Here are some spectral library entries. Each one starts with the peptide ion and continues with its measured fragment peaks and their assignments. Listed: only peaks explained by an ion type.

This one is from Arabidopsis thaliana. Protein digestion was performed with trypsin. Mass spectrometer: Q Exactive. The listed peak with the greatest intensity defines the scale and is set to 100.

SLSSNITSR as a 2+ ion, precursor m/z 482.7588
(129.113,1) (Imm-R)
(147.077,1) (int SS-CO)
(157.061,2) (int SS-H2O)
(158.093,3) (y(1)-NH3)
(173.129,100) (a(2))
(175.073,2) (int SS)
(175.120,9) (y(1))
(183.113,1) (b(2)-H2O)
(201.125,22) (b(2))
(215.139,2) (int IT)
(262.154,4) (y(2))
(270.146,3) (b(3)-H2O)
(288.158,2) (b(3))
(289.117,3) (int SSN)
(346.175,3) (y(3)-NH3)
(363.200,16) (y(3))
(476.285,8) (y(4))
(573.300,3) (y(5)-NH3)
(590.328,12) (y(5))
(660.339,1) (y(6)-NH3)
(677.362,19) (y(6))
(746.381,5) (y(7)-H2O)
(747.377,5) (y(7)-NH3)
(764.394,92) (y(7))
Estimated probability: 0.99

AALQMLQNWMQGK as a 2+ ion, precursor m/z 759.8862
(129.103,60) (y(1)-H2O)
(130.088,17) (y(1)-NH3)
(143.082,36) (b(2))
(147.114,27) (y(1))
(159.093,23) (Imm-W)
(186.125,33) (y(2)-H2O)
(204.136,70) (y(2))
(256.168,51) (b(3))
(313.190,23) (int ALQ)
(314.184,39) (y(3)-H2O)
(315.169,52) (y(3)-NH3)
(332.195,60) (y(3))
(373.191,32) (int LQM)
(384.227,38) (b(4))
(463.236,84) (y(4))
(515.266,27) (b(5))
(649.319,55) (y(5))
(763.362,87) (y(6))
(874.399,49) (y(7)-NH3)
(891.422,65) (y(7))
(1004.506,100) (y(8))
(1135.545,98) (y(9))
(1246.576,25) (y(10)-NH3)
Estimated probability: 0.99

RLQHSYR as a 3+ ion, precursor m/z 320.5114
(129.113,9) (a(1))
(136.076,79) (Imm-Y)
(157.109,27) (y(1)-H2O)
(158.093,25) (y(1)-NH3)
(175.120,100) (y(1))
(242.198,12) (a(2))
(270.194,41) (b(2))
(314.508,23) (precursor-H2O 3+)
(338.183,33) (y(2))
(370.258,39) (a(3))
(398.253,66) (b(3))
(425.216,97) (y(3))
(562.275,20) (y(4))
Estimated probability: 0.99